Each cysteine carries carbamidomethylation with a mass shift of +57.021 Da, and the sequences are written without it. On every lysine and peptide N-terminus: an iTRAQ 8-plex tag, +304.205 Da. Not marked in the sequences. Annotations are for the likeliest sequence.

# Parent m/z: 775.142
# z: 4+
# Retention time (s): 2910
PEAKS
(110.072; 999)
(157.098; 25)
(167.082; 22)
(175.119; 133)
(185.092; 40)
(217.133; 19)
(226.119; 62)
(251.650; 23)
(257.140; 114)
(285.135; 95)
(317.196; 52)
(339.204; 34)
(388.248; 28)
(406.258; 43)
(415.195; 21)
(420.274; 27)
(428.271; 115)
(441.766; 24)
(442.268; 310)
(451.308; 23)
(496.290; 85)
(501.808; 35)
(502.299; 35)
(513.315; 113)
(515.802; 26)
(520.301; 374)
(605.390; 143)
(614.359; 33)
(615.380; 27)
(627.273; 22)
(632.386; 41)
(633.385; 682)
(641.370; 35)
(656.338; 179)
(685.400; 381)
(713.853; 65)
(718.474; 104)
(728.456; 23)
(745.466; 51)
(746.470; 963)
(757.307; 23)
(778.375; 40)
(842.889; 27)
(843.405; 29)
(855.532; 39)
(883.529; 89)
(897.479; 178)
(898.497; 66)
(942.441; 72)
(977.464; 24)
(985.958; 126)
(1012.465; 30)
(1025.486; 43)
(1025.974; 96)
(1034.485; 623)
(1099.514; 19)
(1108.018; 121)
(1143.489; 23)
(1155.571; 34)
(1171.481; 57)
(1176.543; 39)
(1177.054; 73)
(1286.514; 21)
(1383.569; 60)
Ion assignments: 175.119 [y1 +R] | 513.315 [y4 +PQL] | 614.359 [y5 +T] | 685.400 [y6 +A] | 897.479 [y8 +PD] | 1155.571 [y10 +EE] | 656.338 [y11^2 +R] | 713.853 [y12^2 +D] | 778.375 [y13^2 +E] | 842.889 [y14^2 +E] | 942.441 [y16^2 +AQ] | 985.958 [y17^2 +S] | 1034.485 [y18^2 +P] | 1108.018 [y19^2 +F] | 1176.543 [y20^2 +H] | 406.258 [b1 +T] | 520.301 [b2 +N] | 633.385 [b3 +L] | 746.470 [b4 +L] | 883.529 [b5 +H] | 442.268 [b5^2] | 515.802 [b6^2 +F] | 496.290 [y4-NH3] | 1025.486 [y18-H2O^2] | 1025.974 [y18-NH3^2] | 1099.514 [y19-NH3^2] | 502.299 [b2-H2O] | 615.380 [b3-H2O] | 728.456 [b4-H2O] | 605.390 [a3] | 718.474 [a4] | 855.532 [a5] | 157.098 [internal PS-CO] | 167.082 [internal PS-H2O] | 185.092 [internal PS] | 226.119 [internal PQ] | 257.140 [internal HF-CO] | 285.135 [internal HF] | 339.204 [internal PQL] | 415.195 [internal REE] | 110.072 [imm H] | 843.405 [y14^2 13C] | 898.497 [y8 13C] | 1177.054 [y20^2 13C]
Ranked matches:
- TNLLHFPSAQEEDREEPDATPQLR (0.99)
Formula: C126[13C]7H209N38[15N]O46 | Monoisotopic mass: 3096.5419 Da | Matched intensity: 90% | Bond coverage: 18 of 23 | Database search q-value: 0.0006 | Stretches of unproven order: A9-Q10, P17-D18, P21-L23

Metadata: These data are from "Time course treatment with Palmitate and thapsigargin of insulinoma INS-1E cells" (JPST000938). Species of origin: Rattus rattus. Experimental condition: material: INS-1E insulinoma cells; strain: INS-1E. Peptides were produced with trypsin as the protease. MS/MS on LTQ Orbitrap Velos, fragmentation by HCD.